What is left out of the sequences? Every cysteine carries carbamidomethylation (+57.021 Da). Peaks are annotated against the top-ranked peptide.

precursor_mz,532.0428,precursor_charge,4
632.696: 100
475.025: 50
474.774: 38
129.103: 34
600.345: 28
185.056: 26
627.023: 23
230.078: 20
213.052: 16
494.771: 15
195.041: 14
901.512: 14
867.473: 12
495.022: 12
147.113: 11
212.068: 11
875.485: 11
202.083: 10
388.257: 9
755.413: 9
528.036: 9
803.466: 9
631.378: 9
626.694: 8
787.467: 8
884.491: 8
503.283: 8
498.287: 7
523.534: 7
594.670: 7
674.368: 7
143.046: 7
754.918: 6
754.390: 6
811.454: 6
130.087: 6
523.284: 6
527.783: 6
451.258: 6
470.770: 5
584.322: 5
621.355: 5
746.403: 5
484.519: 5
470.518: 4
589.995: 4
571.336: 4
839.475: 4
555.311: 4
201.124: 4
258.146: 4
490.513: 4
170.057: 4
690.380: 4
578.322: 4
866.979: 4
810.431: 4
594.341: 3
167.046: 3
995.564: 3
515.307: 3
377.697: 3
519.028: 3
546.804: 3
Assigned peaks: 147.113 is y1, 388.257 is y3, 503.283 is y4, 631.378 is y5, 787.467 is y7, 901.512 is y8, 451.258 is y8^2+, 515.307 is y9^2+, 571.336 is y15^3+, 600.345 is y16^3+, 632.696 is y17^3+, 474.774 is y17^4+, 230.078 is b2, 129.103 is y1-18, 130.087 is y1-17, 258.146 is y2-17, 884.491 is y8-17, 212.068 is b2-18, 213.052 is b2-17, 202.083 is a2, 527.783 is p-17^4+, 475.025 is y17^4+ 13C, 528.036 is p-17^4+ 13C
Suggested sequence: DNPSERLGNLKNGVKDIQK [0.99]
Mods: none
Calculated mass: 2124.1287 Da
Precursor mass error: +6.3 ppm
Share of listed intensity explained: 59%
Bond coverage: 10 of 18
Species: Homo sapiens

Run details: Organism of origin: Homo sapiens. Digestion enzyme: trypsin. MS/MS fragmentation: HCD.